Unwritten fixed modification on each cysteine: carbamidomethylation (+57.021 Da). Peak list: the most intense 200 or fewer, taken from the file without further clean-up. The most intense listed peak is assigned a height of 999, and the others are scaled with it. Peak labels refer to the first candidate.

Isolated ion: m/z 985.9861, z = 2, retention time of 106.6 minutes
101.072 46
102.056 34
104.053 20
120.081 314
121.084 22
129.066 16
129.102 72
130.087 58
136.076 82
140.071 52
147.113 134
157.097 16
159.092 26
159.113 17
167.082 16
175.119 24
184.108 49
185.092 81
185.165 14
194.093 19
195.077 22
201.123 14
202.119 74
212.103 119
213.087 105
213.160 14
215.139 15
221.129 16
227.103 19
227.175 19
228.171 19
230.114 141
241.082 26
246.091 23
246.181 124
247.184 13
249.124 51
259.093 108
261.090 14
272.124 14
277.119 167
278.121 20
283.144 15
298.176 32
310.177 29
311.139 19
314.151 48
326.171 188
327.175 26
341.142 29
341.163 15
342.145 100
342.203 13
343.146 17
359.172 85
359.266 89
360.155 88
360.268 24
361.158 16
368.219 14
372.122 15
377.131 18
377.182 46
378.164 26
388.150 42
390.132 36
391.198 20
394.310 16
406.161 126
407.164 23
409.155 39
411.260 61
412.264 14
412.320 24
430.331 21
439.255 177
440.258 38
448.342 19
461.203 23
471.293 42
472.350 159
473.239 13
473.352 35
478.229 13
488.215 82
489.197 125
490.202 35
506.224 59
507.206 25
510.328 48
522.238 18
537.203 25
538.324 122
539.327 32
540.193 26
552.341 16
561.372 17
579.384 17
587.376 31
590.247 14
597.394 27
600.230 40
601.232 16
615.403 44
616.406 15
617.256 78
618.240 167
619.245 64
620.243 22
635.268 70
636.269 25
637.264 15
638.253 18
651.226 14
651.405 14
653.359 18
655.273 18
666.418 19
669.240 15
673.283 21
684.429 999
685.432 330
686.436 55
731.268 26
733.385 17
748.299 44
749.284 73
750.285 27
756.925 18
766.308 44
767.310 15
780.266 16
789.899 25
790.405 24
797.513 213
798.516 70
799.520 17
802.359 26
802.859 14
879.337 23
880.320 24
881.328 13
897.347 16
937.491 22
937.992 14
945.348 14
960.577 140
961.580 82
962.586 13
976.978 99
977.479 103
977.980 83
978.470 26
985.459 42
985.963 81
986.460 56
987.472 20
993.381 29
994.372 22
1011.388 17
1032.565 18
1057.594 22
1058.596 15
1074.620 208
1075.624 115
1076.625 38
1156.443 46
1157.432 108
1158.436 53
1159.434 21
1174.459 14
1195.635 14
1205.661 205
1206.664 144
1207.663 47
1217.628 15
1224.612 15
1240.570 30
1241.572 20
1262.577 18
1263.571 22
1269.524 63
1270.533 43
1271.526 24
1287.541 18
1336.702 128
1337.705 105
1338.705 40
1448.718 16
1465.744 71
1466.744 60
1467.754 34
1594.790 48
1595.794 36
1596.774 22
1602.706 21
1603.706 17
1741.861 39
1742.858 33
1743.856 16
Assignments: y6+ at 684.429 | y6+ 13C at 685.432 | imm(F) at 120.081 | y7+ at 797.513 | y9+ at 1074.620 | y10+ at 1205.661 | IPD internal at 326.171 | IPDL internal at 439.255 | FE internal at 277.119 | b5-NH3+ at 618.240 | y4+ at 472.350 | y10+ 13C at 1206.664 | b2+ at 230.114 | y8+ at 960.577 | y1+ at 147.113 | y11+ at 1336.702 | FEE internal at 406.161 | b4-NH3+ at 489.197 | y2+ at 246.181 | PDLLV internal at 538.324 | b2-H2O+ at 212.103 | y9+ 13C at 1075.624 | b9-NH3+ at 1157.432 | EE internal at 259.093 | b2-NH3+ at 213.087 | y11+ 13C at 1337.705 | p-H2O++ 13C at 977.479 | p-H2O++ at 976.978 | y3+ at 359.266 | b3-NH3+ at 360.155 | b3-H2O+ at 359.172 | p-H2O++ 13C2 at 977.980 | y8+ 13C at 961.580 | b4-H2O+ at 488.215 | imm(Y) at 136.076 | b5-H2O+ at 617.256 | a2+ at 202.119 | b6-NH3+ at 749.284 | y1-H2O+ at 129.102 | y12+ at 1465.744 | y7+ 13C at 798.516 | b5+ at 635.268 | b5-NH3+ 13C at 619.245 | b10-H2O+ at 1269.524 | y12+ 13C at 1466.744 | b4+ at 506.224 | y1-NH3+ at 130.087 | y6+ 13C2 at 686.436 | b9-NH3+ 13C at 1158.436 | TF internal at 249.124 | y13+ at 1594.790 | y10+ 13C2 at 1207.663 | b9-H2O+ at 1156.443 | b3+ at 377.182 | a1+ at 101.072 | b6+ at 766.308 | b6-H2O+ at 748.299 | b10-H2O+ 13C at 1270.533 | FEE-H2O internal at 388.150 | y11+ 13C2 at 1338.705 | MNY internal at 409.155 | y14+ at 1741.861 | IPDL internal 13C at 440.258 | y9+ 13C2 at 1076.625 | EEM internal at 390.132 | y13+ 13C at 1595.794 | y4+ 13C at 473.352 | b4-NH3+ 13C at 490.202 | imm(E) at 102.056 | y12+ 13C2 at 1467.754 | y14+ 13C at 1742.858 | PDLLV internal 13C at 539.327 | y5+ at 587.376 | b8-H2O+ at 993.381 | b6-NH3+ 13C at 750.285 | TFE internal at 378.164 | EE-H2O internal at 241.082 | IPD internal 13C at 327.175 | MMNY internal at 540.193 | b5+ 13C at 636.269 | FEEM internal at 537.203 | TFEE internal at 507.206 | b10-H2O+ 13C2 at 1271.526 | y3+ 13C at 360.268 | b7-NH3+ at 880.320 | FEE internal 13C at 407.164 | b7-H2O+ at 879.337 | MN internal at 246.091 | imm(F) 13C at 121.084 | b5-NH3+ 13C2 at 620.243 | b8-NH3+ at 994.372 | y9-NH3+ at 1057.594 | b9-NH3+ 13C2 at 1159.434 | FE internal 13C at 278.121 | NYI internal at 391.198 | imm(M) at 104.053 | y6-H2O+ at 666.418 | LL internal at 227.175 | y2-H2O+ at 228.171 | MMN internal at 377.131 | b10+ at 1287.541 | MNYI internal at 522.238 | b8+ at 1011.388 | y7+ 13C2 at 799.520 | b7+ at 897.347 | b3-NH3+ 13C at 361.158 | y12-NH3+ at 1448.718 | TF-CO internal at 221.129 | y14+ 13C2 at 1743.856 | EEM-H2O internal at 372.122 | b6+ 13C at 767.310 | y9-NH3+ 13C at 1058.596 | LV internal at 213.160 | b9+ at 1174.459 | EM internal at 261.090 | LV-CO internal at 185.165 | a4+ at 478.229 | y2+ 13C at 247.184 | y8+ 13C2 at 962.586 | b7-NH3+ 13C at 881.328 | DLL internal at 342.203
Assignment: QTFEEMMNYIPDLLVK
Certainty: 99%
Alternative assignments: none found
Modifications: none; Chemical formula: C89H139N19O27S2; Calculated mass: 1969.9529 Da; Mass error: +2.4 ppm; Explained intensity: 81%; Residues the ladder does not order: Q1-T2

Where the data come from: The sample material stems from Homo sapiens. Recorded for this sample: material: bladder tissue; method: LC-MS/MS, Q Exactive HF. The peptides come from proteins digested with trypsin. Peptide fragmentation: HCD.